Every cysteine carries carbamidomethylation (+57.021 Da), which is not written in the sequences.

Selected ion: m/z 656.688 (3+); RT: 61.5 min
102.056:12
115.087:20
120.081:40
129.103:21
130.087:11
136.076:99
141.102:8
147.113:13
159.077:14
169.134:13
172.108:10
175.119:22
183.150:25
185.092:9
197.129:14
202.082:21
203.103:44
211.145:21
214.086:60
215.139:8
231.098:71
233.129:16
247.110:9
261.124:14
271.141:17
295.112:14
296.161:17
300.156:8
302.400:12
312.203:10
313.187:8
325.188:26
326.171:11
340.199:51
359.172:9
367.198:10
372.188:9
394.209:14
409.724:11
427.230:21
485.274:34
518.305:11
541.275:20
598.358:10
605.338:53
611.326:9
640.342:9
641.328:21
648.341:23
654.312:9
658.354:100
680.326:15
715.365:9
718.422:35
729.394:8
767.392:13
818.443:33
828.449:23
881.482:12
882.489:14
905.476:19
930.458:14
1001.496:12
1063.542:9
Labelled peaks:
658.35 y5
729.39 y6
231.10 b2
715.37 b5
828.45 b6
640.34 y5-18
641.33 y5-17
326.17 b3-18
611.33 b10-18^2+
203.10 a2
325.19 PLN internal
427.23 PK(+114.04)S internal
485.27 ELK(+114.04) internal
541.28 PK(+114.04)SN internal
598.36 LK(+114.04)EI internal
102.06 imm E
Interpretation: TELK(+114.04)EIPLNSAPK(+114.04)SNV
Confidence: 0.40
Alternative assignments: anything else - 0.60
Neutral mass: 1967.042 Da

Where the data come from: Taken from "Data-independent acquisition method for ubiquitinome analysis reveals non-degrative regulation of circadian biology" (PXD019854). organism=Homo sapiens. Recorded for this sample: strain: U2OS; material: cells; treatment: MG132 (proteasome inhibitor); dose: 10 µM; time: 4 h; medium: DMEM with 10% fetal bovine serum; extract: diGly (K-ε-GG) antibody enrichment; fraction: pool P1. Proteolytic enzyme: trypsin. Instrument used: Q Exactive. Fragmentation used: HCD.